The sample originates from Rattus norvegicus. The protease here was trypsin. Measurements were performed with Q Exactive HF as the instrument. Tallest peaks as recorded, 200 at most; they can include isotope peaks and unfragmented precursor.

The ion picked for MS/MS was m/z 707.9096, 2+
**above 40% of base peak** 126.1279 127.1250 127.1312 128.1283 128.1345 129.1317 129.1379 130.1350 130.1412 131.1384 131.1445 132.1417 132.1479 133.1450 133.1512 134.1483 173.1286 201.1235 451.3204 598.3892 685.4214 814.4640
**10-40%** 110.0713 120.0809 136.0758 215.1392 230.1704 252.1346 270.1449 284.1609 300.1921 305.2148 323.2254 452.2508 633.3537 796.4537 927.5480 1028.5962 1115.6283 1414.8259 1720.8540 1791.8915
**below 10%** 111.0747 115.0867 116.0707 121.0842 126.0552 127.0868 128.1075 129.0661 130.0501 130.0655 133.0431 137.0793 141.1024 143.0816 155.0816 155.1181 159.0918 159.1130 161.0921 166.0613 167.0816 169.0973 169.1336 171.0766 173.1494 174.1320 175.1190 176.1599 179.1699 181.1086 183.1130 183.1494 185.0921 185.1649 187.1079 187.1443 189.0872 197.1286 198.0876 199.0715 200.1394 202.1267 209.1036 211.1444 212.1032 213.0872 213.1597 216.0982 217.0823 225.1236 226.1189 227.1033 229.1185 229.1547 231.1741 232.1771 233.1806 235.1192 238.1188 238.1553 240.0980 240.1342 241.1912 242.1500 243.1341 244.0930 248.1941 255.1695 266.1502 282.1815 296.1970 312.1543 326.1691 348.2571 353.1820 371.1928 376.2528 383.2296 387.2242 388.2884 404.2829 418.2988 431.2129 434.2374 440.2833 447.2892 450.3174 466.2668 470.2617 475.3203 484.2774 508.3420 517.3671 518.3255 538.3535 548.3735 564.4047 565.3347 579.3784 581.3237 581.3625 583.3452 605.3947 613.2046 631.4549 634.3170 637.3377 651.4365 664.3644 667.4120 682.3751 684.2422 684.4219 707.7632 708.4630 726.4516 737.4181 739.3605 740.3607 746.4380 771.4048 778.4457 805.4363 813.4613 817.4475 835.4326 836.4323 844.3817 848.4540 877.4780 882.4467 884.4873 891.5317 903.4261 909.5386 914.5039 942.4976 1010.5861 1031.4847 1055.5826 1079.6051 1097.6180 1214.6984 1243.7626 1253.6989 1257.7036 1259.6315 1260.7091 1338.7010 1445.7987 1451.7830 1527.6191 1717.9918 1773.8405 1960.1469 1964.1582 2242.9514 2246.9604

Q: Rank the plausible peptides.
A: SIVSTLESFK(tmtpro) [0.99]

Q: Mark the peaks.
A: 120.0809 is F immonium, 121.0842 is F immonium 13C, 126.1279 is tag reporter, 127.1250 is tag reporter, 127.1312 is tag reporter, 128.1283 is tag reporter, 128.1345 is tag reporter, 129.1317 is tag reporter, 129.1379 is tag reporter, 130.1350 is tag reporter, 130.1412 is tag reporter, 131.1384 is tag reporter, 131.1445 is tag reporter, 132.1417 is tag reporter, 132.1479 is tag reporter, 133.1450 is tag reporter, 133.1512 is tag reporter, 134.1483 is tag reporter, 159.1130 is internal VS-CO, 161.0921 is internal ST-CO, 169.0973 is internal VS-H2O, 171.0766 is internal ST-H2O, 173.1286 is a2, 174.1320 is a2 13C, 183.1130 is b2-H2O, 185.1649 is internal IV-CO, 187.1079 is internal VS, 187.1443 is internal TL-CO, 189.0872 is internal ST, 197.1286 is internal TL-H2O, 199.0715 is internal ES-H2O, 201.1235 is b2, 202.1267 is b2 13C, 213.1597 is internal IV, 215.1392 is internal TL, 217.0823 is internal ES, 225.1236 is internal LE-H2O, 243.1341 is internal LE, 282.1815 is b3-H2O, 300.1921 is b3, 305.2148 is intact tag, 387.2242 is b4, 431.2129 is internal STLE, 451.3204 is y1, 470.2617 is b5-H2O, 581.3625 is y2-NH3, 583.3452 is b6-H2O, 598.3892 is y2, 667.4120 is y3-H2O, 685.4214 is y3, 796.4537 is y4-H2O, 814.4640 is y4, 909.5386 is y5-H2O, 927.5480 is y5, 1010.5861 is y6-H2O, 1028.5962 is y6, 1097.6180 is y7-H2O, 1115.6283 is y7, 1214.6984 is y8

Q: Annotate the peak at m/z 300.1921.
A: At m/z 300.1921: b3, corresponding to the first 3 residues (SIV), charge 1+.

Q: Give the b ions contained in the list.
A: b2, b3 and b4.

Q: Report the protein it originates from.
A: Katanin p60 ATPase-containing subunit A-like 1 (Katnal1, Q5XIK7), residues 68 to 77.